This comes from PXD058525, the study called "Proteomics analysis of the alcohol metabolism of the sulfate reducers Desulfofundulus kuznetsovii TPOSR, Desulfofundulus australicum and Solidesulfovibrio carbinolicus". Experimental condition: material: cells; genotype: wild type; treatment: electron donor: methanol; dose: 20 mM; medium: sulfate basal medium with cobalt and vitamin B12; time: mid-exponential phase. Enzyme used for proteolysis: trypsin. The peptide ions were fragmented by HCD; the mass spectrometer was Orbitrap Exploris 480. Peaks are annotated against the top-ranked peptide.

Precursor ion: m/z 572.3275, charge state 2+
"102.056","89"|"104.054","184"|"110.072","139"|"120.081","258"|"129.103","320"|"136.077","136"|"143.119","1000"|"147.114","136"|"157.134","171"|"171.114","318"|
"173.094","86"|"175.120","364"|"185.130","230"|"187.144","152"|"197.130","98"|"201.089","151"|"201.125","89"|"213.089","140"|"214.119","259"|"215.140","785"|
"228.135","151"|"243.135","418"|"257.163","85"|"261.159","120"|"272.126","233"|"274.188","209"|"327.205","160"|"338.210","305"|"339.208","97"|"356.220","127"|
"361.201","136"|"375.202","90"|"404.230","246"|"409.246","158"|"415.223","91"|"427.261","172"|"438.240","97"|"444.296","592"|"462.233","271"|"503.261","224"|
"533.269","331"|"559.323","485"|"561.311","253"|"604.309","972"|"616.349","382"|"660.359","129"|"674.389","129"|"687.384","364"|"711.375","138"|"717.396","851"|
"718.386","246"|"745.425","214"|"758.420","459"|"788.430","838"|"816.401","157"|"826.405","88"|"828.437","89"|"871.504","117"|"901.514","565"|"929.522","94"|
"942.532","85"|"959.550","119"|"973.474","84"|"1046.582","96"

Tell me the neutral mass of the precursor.
Subtract 1.00728 from the m/z and multiply the result by 2: 1142.640 Da.

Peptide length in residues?
Length: 11 residues.

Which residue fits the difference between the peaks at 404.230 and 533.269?
It works out to 129.039, which fits glutamate (E) (residue mass 129.043).

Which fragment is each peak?
a(1) = 102.056; y(1) = 175.120; a(2) = 215.140; b(2) = 243.135; int AEA = 272.126; b(3)-18 = 338.210; b(3) = 356.220; y(4) = 404.230; b(4)-18 = 409.246; b(4) = 427.261; y(5) = 533.269; y(6) = 604.309; y(7) = 717.396; y(8) = 788.430; y(9) = 901.514

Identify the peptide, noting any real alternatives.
{"EILALAEASAR": "very strong, 99%"}